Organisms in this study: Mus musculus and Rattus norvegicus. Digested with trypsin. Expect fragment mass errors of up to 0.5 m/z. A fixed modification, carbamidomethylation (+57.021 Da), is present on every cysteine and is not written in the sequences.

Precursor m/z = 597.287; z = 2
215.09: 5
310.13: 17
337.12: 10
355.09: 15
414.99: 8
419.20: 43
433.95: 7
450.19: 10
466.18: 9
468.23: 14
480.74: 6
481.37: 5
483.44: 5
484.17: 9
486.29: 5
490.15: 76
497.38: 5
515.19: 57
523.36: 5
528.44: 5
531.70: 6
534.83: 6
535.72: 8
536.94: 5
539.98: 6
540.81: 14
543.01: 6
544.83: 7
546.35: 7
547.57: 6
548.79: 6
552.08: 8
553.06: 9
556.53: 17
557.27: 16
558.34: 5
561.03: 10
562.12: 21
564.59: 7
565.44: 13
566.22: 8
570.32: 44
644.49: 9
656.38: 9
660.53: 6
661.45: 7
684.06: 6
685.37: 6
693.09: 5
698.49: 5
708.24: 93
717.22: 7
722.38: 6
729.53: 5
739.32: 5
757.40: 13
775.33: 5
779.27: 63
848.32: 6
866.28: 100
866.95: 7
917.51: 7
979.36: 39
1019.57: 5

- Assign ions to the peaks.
  419.20 -> y(3) +PM[Oxidation]R, 708.24 -> y(5) +EC, 355.09 -> y(5)++, 779.27 -> y(6) +A, 866.28 -> y(7) +S, 979.36 -> y(8) +I, 490.15 -> y(8)++, 540.81 -> y(9)++ +T, 215.09 -> b(2) +LT, 486.29 -> b(5) +ISA, 775.33 -> b(7) +EC, 562.12 -> y(4)-NH3, 848.32 -> y(7)-H2O, 310.13 -> b(3)-H2O, 468.23 -> b(5)-H2O, 757.40 -> b(7)-H2O

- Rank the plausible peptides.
  LTISAECPM[Oxidation]R, 99%

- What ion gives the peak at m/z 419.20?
  m/z 419.20, ion y(3), the last 3 residues (PMR), charge 1+.

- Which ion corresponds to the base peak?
  The peak at m/z 866.28 is the ion y(7), which here means the last 7 residues (SAECPMR), charge 1+.

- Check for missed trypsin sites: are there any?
  None present.

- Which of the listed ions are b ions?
  b2, b5 and b7.